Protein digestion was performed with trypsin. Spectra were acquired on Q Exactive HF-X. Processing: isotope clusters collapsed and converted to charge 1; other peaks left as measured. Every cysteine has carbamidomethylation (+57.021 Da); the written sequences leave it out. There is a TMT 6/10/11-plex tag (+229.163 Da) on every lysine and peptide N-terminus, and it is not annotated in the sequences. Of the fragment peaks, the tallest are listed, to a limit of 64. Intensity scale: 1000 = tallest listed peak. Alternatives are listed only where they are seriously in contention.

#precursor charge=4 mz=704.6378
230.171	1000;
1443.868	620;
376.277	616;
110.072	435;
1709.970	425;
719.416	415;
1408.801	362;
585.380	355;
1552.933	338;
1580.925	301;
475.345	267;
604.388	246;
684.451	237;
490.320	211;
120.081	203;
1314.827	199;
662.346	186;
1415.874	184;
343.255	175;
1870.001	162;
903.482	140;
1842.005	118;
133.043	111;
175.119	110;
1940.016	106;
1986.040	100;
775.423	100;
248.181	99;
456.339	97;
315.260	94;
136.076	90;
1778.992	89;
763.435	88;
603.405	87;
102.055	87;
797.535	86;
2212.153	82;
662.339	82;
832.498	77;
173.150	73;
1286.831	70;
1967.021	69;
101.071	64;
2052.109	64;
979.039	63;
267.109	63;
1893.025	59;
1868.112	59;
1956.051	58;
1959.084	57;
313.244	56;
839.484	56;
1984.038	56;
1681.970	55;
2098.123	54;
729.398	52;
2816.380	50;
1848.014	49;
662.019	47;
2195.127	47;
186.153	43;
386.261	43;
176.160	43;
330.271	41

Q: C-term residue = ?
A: Residue: lysine (K).

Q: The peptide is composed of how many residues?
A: Length: 17 residues.

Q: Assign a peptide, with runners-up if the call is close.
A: IIEVLCKEHECNIDEVK
Probability: 0.99

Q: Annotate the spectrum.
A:
102.06  E immonium
110.07  H immonium
133.04  C(cam) immonium
230.17  cleaved tag
267.11  internal EH
315.26  a1
343.26  b1
376.28  y1
456.34  b2
475.35  y2
585.38  b3
604.39  y3
662.02  b12(3+)
684.45  b4
719.42  y4
797.54  b5
832.50  y5
1286.83  a7
1314.83  b7
1415.87  a8
1443.87  b8
1552.93  a9
1580.93  b9
1681.97  a10
1709.97  b10
1842.01  a11
1870.00  b11
1956.05  a12
1967.02  b12-17
1984.04  b12
2195.13  b14-17
2212.15  b14

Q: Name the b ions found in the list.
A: b1, b2, b3, b4, b5, b7, b8, b9, b10, b11, b12 and b14.

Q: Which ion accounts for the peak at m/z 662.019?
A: mz=662.019; ion=b12(3+); description=the first 12 residues (IIEVLCKEHECN), charge 3+

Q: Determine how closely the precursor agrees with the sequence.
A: Error -0.3 ppm vs. calculated m/z 704.6380.

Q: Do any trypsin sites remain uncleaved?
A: 1 missed, following K7.